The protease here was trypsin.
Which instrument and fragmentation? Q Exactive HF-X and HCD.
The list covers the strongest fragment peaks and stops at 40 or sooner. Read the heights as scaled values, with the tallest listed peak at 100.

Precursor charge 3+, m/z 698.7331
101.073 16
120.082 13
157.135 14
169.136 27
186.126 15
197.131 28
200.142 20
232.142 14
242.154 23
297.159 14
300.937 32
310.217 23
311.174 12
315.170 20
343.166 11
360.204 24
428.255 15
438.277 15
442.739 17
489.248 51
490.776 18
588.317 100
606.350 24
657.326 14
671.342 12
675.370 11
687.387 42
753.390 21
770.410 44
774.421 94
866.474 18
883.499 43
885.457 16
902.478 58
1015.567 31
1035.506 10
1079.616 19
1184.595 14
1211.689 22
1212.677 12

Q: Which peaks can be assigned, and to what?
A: 232.142 -> y(2), 360.204 -> y(3), 489.248 -> y(4), 588.317 -> y(5), 687.387 -> y(6), 774.421 -> y(7), 902.478 -> y(8), 1015.567 -> y(9), 1211.689 -> y(11), 606.350 -> y(11)++, 315.170 -> b(3), 428.255 -> b(4), 671.342 -> b(6), 770.410 -> b(7), 883.499 -> b(8), 1079.616 -> b(10), 885.457 -> y(8)-NH3, 442.739 -> y(8)-H2O++, 297.159 -> b(3)-H2O, 753.390 -> b(7)-NH3, 866.474 -> b(8)-NH3, 169.136 -> internal PV-CO, 197.131 -> internal PV, 242.154 -> internal IQ, 310.217 -> internal VLP, 343.166 -> internal QDV, 438.277 -> internal PVLQ, 101.073 -> Imm-Q

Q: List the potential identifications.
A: ISNIQDVLPVLQSVVEQGR
Confidence: 0.99

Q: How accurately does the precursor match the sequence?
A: The m/z calculates to 698.7233, so the error is +14.0 ppm.